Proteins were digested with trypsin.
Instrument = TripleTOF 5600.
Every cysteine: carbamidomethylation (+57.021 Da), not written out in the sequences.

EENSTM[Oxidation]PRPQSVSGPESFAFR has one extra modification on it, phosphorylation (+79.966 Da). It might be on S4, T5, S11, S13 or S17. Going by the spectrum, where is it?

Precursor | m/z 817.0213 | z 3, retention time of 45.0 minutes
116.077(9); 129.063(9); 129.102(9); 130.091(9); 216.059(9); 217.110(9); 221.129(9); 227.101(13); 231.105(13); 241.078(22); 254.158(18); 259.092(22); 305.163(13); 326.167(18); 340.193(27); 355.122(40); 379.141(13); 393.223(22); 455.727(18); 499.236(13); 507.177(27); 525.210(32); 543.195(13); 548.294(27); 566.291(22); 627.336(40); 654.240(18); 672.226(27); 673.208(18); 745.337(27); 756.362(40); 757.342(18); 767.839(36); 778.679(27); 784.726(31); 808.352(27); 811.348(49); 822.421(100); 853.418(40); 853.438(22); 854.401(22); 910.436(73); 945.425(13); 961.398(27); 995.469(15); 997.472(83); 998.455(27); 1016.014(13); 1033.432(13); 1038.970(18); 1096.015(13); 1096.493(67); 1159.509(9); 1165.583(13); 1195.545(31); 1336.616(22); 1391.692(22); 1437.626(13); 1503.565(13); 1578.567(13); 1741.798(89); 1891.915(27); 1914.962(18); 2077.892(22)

ion(s): y9^2 at 499.236 and y9 at 997.472 | fits: S11 | does not fit: S13. There is a fit between b8 at 961.398 and y15 at 1741.798 and S11, and none between b8 at 961.398 and y15 at 1741.798 and T5. Ion evidence (y6 at 756.362, y8 at 910.436 and y9 at 997.472) fits S11, not S17. EENSTM[Oxidation]PRPQS[Phospho]VSGPESFAFR, modified at S11.

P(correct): 99%
Ions assigned: 393.223 [y3], 756.362 [y6], 853.418 [y7], 910.436 [y8], 455.727 [y8^2], 997.472 [y9], 499.236 [y9^2], 1741.798 [y15], 1038.970 [y18^2], 259.092 [b2], 961.398 [b8], 305.163 [y2-NH3], 822.421 [y15-H3PO4^2], 1891.915 [y17-H3PO4], 241.078 [b2-H2O], 355.122 [b3-H2O], 543.195 [b5-H2O], 811.348 [precursor-NH3^3], 227.101 [int PE], 254.158 [int PR], 745.337 [int PRPQS[Phospho]V]